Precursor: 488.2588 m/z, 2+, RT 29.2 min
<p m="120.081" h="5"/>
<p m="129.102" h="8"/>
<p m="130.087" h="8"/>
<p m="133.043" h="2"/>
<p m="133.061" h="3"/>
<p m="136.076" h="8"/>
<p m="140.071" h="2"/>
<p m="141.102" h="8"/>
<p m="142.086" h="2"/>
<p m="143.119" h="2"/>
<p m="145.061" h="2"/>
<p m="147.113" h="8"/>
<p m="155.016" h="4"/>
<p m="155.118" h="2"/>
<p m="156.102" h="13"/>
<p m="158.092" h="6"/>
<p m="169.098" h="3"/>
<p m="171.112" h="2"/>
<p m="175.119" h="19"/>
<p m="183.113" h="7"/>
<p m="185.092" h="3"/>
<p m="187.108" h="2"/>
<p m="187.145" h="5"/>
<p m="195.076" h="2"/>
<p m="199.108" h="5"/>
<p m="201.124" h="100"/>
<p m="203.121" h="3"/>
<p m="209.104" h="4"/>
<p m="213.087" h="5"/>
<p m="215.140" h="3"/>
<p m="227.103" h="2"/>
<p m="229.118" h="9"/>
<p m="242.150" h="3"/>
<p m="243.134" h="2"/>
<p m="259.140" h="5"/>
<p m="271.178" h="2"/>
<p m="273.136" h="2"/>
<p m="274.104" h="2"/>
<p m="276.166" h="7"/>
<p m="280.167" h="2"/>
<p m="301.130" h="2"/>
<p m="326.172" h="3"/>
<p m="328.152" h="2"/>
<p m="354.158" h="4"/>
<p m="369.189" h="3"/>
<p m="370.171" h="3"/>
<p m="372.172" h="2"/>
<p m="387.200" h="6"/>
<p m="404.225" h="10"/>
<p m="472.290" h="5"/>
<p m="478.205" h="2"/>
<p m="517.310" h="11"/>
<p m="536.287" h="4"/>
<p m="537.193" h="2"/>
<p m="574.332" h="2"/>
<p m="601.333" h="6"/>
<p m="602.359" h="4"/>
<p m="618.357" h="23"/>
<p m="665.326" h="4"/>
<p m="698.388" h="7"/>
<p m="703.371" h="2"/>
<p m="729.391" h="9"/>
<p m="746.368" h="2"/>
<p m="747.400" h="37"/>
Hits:
* DIETLQTR (99%)
Mods: none
Elemental formula: C40H70N12O16
Calculated mass: 974.5033 Da
Cleavages seen: 6 of 7
Protein: Phage protein (PMI0522, B4EV55)
Position in protein: 9-16
Organism: Proteus mirabilis
Neutral mass: 974.503 Da
Stretches of unproven order: D1-I2
Ions assigned: y1 = 175.119, y2 = 276.166, y3 = 404.225, y4 = 517.310, y5 = 618.357, y6 = 747.400, b2 = 229.118, y1-NH3 = 158.092, y2-NH3 = 259.140, y3-NH3 = 387.200, y5-NH3 = 601.333, y6-H2O = 729.391, a2 = 201.124, TL-CO internal = 187.145, TL internal = 215.140, LQ internal = 242.150, IE internal = 243.134

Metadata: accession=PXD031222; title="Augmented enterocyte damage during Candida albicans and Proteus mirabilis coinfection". The study covers Candida albicans and Proteus mirabilis HI4320. Conditions of this sample: strain: HI4320; medium: KBM cell culture medium; treatment: none (unconditioned medium); time: 5 h. Proteolytic enzyme: trypsin. Analysis was carried out on Q Exactive HF.